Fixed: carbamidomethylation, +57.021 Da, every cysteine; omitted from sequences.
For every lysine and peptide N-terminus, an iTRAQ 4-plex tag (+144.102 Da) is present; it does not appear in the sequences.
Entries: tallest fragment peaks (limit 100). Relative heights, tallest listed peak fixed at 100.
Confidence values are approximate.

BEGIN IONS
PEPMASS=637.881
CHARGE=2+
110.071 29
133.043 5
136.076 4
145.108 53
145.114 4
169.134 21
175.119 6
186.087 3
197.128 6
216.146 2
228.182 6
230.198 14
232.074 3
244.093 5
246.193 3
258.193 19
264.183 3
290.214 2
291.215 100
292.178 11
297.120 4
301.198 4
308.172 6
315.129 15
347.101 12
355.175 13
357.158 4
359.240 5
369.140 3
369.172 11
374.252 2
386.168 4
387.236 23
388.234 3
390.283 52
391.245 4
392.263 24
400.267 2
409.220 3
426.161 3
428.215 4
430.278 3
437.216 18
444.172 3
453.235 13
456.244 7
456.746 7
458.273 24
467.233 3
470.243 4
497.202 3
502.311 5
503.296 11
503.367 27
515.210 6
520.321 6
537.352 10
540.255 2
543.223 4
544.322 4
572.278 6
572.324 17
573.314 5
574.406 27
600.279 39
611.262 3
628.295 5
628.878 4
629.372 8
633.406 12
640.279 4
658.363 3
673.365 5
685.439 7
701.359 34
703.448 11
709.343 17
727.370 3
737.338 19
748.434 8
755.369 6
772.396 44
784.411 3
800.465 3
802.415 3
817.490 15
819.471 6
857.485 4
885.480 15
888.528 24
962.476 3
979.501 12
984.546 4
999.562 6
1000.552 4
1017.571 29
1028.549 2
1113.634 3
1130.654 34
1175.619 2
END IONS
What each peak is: {"145.108": "cleaved tag", "186.087": "int(AN)", "230.198": "a1", "244.093": "int(NE)", "258.193": "b1", "291.215": "y1", "297.120": "int(EAN-H2O)", "315.129": "int(EAN)", "359.240": "a2", "386.168": "int(ANEA)", "387.236": "b2", "390.283": "y2", "428.215": "int(NEAL)", "430.278": "a3", "444.172": "int(EANE)", "458.273": "b3", "503.367": "y3", "574.406": "y4", "628.878": "parent-H2O^2+", "629.372": "parent-NH3^2+", "673.365": "a5", "685.439": "y5-H2O", "701.359": "b5", "703.448": "y5", "755.369": "b6-NH3", "772.396": "b6", "800.465": "y6-NH3", "817.490": "y6", "857.485": "a7", "885.480": "b7", "888.528": "y7", "984.546": "b8", "999.562": "y8-H2O", "1000.552": "y8-NH3", "1017.571": "y8"}
Likeliest peptide: IEANEALVK - 99%
Modified residues: only the fixed ones | Bonds covered: 8 of 8 | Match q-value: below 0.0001 | Organism: Mus musculus | Observed mass: 1273.747 Da | Order taken from the database: none

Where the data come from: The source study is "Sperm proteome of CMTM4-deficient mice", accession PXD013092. organism=Mus musculus. Proteolytic enzyme: trypsin. Spectra from Q Exactive.